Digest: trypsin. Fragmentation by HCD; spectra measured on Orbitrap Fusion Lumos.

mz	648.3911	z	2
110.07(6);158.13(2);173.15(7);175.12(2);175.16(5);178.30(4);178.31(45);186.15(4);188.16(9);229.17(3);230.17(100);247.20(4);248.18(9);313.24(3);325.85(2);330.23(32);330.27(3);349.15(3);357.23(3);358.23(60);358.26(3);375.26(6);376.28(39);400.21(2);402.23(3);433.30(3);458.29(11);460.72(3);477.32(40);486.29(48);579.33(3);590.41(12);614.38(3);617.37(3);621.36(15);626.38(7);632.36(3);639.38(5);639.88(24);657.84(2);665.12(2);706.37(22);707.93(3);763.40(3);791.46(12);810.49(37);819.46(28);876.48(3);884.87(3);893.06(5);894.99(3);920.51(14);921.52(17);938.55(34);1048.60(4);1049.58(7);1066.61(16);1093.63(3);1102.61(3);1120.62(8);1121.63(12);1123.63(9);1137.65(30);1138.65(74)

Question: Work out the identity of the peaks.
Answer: y1 +K(tmt) 376.28 | y2 +T 477.32 | y3 +L 590.41 | y5 +YG 810.49 | y6 +Q 938.55 | b1 +(tmt)-Q 358.23 | b2 +Q 486.29 | b4 +YG 706.37 | b5 +L 819.46 | b6 +T 920.51 | y6-17 921.52 | a1 330.23 | a2 458.29 | a3 621.36 | a5 791.46 | parent-18^2 639.38 | parent-17^2 639.88 | internal QYG 349.15 | whole tag 230.17

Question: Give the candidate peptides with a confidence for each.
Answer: (tmt)-QQYGLTK(tmt) (98%)

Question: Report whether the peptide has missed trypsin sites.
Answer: No.

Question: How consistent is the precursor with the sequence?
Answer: The m/z should be 648.3898 in theory, so the error is +2.0 ppm.

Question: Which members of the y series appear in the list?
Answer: y1, y2, y3, y5 and y6.